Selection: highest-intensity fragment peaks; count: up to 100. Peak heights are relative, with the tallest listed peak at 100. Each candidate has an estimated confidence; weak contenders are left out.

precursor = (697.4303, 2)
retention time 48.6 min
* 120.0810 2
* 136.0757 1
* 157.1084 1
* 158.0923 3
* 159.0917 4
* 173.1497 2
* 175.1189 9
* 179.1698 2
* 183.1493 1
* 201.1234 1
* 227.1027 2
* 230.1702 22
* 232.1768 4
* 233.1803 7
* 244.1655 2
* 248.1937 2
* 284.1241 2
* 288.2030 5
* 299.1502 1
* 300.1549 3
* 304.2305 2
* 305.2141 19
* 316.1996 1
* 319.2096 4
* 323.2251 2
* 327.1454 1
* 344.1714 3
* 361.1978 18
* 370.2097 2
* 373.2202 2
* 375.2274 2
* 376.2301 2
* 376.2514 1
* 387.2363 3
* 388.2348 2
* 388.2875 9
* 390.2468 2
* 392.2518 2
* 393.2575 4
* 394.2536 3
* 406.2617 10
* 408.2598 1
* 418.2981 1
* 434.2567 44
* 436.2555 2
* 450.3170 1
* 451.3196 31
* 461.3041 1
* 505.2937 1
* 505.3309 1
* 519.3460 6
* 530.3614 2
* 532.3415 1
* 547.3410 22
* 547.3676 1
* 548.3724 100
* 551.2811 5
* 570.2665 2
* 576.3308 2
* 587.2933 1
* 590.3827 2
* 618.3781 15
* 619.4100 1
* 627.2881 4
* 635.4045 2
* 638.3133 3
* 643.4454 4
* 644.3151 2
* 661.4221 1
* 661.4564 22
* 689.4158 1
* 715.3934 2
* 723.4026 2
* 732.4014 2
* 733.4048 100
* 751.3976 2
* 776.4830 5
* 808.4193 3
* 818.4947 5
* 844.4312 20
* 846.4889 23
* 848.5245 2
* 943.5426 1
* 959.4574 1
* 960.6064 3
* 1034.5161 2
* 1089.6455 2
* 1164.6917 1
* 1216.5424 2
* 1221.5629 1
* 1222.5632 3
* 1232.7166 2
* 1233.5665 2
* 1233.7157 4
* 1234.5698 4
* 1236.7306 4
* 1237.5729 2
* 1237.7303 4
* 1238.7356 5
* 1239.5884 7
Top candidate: [TMTpro]-ELADLPK[TMTpro] - firm, 99%
Modified residues: a TMTpro tag on the N-terminus and a TMTpro tag on K7; Theoretical neutral mass: 1392.8474 Da; Error: -0.9 ppm; Cleavages seen: 6 of 6; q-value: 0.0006; Protein: Phosphodiesterase (Pde8b, A0A8I5ZTX5); Location: 313-319; Species: Rattus norvegicus; Neutral mass: 1392.846 Da
Ion assignments: int(LAD) at 300.15; tag ion at 305.21; a1 at 406.26; b1 at 434.26; y1 at 451.32; a2 at 519.35; y2-H2O at 530.36; b2 at 547.34; y2 at 548.37; a3 at 590.38; b3 at 618.38; y3-H2O at 643.45; y3 at 661.46; b4-H2O at 715.39; b4 at 733.40; y4 at 776.48; a5 at 818.49; b5 at 846.49; b6 at 943.54; y6 at 960.61

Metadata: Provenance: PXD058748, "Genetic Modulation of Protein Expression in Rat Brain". The sample analysed here came from Rattus norvegicus. Experimental condition: material: whole brain. The digestion used trypsin. Note that the data were acquired on Orbitrap Fusion with HCD fragmentation.